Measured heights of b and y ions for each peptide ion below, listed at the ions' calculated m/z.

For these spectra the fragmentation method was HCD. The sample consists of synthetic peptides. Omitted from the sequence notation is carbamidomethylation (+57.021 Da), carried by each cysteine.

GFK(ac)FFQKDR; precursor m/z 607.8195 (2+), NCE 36
175.119 38 y1
205.097 14 b2
290.146 12 y2
347.188 1 y5++
375.203 46 b3
418.241 13 y3
420.722 4 y6++
505.775 19 y7++
522.271 4 b4
546.299 23 y4
579.309 4 y8++
693.368 68 y5
840.436 100 y6
1010.542 35 y7

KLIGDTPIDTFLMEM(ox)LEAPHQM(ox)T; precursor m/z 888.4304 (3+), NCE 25
120.066 1 y1
242.186 4 b2
355.270 6 b3
395.159 6 y3
471.721 1 y8++
527.319 6 b5
527.793 13 b10++
532.218 20 y4
545.239 7 y9++
601.327 17 b11++
609.760 4 y10++
628.366 14 b6
629.271 100 y5
657.869 22 b12++
675.280 8 y11++
700.308 69 y6
723.389 10 b13++
731.822 3 y12++
787.910 22 b14++
829.351 45 y7
838.503 8 b8
861.428 24 b15++
917.970 7 b16++
942.435 23 y8
953.530 8 b9
982.491 5 b17++
1018.010 3 b18++
1054.578 13 b10
1089.470 18 y9
1201.646 22 b11
1218.513 14 y10
1314.730 16 b12
1349.553 9 y11
1445.771 5 b13

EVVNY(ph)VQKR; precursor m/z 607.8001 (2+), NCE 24
175.119 9 y1
229.118 25 b2
303.214 6 y2
328.187 6 b3
431.272 7 y3
442.230 2 b4
444.210 26 y6++
493.745 100 y7++
530.341 14 y4
543.279 12 y8++
685.259 5 b5
773.371 11 y5
784.328 3 b6
887.414 37 y6
986.482 27 y7
1040.481 2 b8

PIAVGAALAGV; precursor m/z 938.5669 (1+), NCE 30
175.108 1 y2
211.144 24 b2
246.145 4 y3
282.181 90 b3
359.229 5 y4
381.250 49 b4
430.266 2 y5
438.271 42 b5
509.308 61 b6
558.325 4 y7
580.345 100 b7
657.393 5 y8
693.429 39 b8
728.430 2 y9
764.466 15 b9
821.488 4 b10

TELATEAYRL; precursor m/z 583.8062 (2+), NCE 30
231.098 100 b2
288.203 3 y2
326.177 4 y5++
344.182 29 b3
376.701 4 y6++
412.219 2 y7++
415.219 6 b4
451.266 7 y3
522.303 15 y4
651.346 20 y5
752.394 58 y6
823.431 68 y7
936.515 64 y8

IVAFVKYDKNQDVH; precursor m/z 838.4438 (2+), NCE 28
156.077 100 y1
213.160 29 b2
255.145 39 y2
284.197 40 b3
370.172 10 y3
431.265 33 b4
498.231 3 y4
530.334 14 b5
573.781 8 y9++
612.274 8 y5
623.315 11 y10++
658.429 3 b6
696.849 23 y11++
711.375 12 b12++
732.367 47 y12++
740.369 17 y6
760.909 16 b13++
781.902 11 y13++
821.492 10 b7
855.396 17 y7
936.519 12 b8
1018.459 40 y8
1064.614 4 b9
1146.554 49 y9
1178.657 3 b10
1245.622 18 y10
1306.715 6 b11
1392.691 6 y11
1421.742 23 b12
1463.728 14 y12
1520.811 32 b13

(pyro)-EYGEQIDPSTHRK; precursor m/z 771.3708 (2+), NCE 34
275.103 7 b2
303.214 4 y2
332.124 3 b3
363.206 10 y6++
420.720 1 y7++
440.273 6 y3
461.167 19 b4
541.320 4 y4
589.225 9 b5
628.353 4 y5
634.323 1 y11++
702.309 3 b6
725.405 100 y6
840.432 17 y7
953.516 7 y8
1081.575 3 y9

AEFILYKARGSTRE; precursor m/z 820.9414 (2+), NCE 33
148.060 8 y1
201.087 41 b2
304.162 4 y2
348.155 100 b3
433.245 17 b7++
461.239 55 b4
534.283 12 y9++
549.263 25 y5
574.324 13 b5
575.324 8 b10++
590.825 11 y10++
647.367 11 y11++
720.902 92 y12++
737.387 6 b6
747.415 60 b13++
776.401 7 y7
904.496 6 y8
1092.620 9 b9
1149.641 5 b10
1180.643 5 y10

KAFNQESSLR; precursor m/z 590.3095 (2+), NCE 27
175.119 20 y1
200.139 20 b2
288.203 4 y2
347.208 15 b3
360.188 2 y6++
375.235 7 y3
417.209 3 y7++
461.251 5 b4
462.267 29 y4
490.743 7 y8++
526.262 3 y9++
589.309 4 b5
591.310 37 y5
718.352 9 b6
719.368 37 y6
805.384 3 b7
833.411 47 y7
892.416 5 b8
980.480 96 y8
1005.500 7 b9
1051.517 100 y9

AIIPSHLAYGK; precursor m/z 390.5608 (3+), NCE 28
147.113 4 y1
185.128 25 b2
204.134 6 y2
298.213 1 b3
344.692 17 y6++
367.198 5 y3
388.208 11 y7++
436.735 100 y8++
438.235 10 y4
493.277 18 y9++
551.319 10 y5
688.378 9 y6
775.410 19 y7
872.462 16 y8